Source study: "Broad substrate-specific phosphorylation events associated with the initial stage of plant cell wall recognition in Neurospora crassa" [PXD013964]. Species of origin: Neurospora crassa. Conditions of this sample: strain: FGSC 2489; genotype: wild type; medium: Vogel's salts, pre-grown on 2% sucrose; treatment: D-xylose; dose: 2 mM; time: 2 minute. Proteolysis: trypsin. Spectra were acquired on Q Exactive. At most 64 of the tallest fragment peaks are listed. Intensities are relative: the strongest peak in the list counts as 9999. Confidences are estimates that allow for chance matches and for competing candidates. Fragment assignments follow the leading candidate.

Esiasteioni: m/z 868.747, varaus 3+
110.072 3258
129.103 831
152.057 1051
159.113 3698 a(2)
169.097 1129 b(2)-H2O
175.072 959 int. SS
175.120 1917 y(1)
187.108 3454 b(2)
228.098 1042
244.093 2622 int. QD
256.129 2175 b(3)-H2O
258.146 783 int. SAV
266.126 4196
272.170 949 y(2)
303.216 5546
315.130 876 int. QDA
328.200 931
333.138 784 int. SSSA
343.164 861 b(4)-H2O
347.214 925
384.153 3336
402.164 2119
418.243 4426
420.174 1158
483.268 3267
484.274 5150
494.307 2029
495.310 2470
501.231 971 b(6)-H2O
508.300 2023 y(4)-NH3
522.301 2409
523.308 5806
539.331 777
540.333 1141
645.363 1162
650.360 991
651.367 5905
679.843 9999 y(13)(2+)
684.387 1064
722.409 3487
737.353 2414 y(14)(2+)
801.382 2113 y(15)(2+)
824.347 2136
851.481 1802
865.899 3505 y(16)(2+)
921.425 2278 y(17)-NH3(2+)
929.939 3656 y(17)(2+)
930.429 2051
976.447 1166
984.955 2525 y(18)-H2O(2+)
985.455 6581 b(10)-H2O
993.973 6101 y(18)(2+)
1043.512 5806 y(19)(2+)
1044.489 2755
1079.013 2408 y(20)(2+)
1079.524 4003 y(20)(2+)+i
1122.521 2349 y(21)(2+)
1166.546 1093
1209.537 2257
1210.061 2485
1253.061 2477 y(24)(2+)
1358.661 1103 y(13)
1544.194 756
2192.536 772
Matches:
  VSSSSAVQQEQDASGTSSSQQPRPR (confidence 99%)
Mods: none
Matched intensity: 50%
Backbone bonds with an ion: 13 of 24
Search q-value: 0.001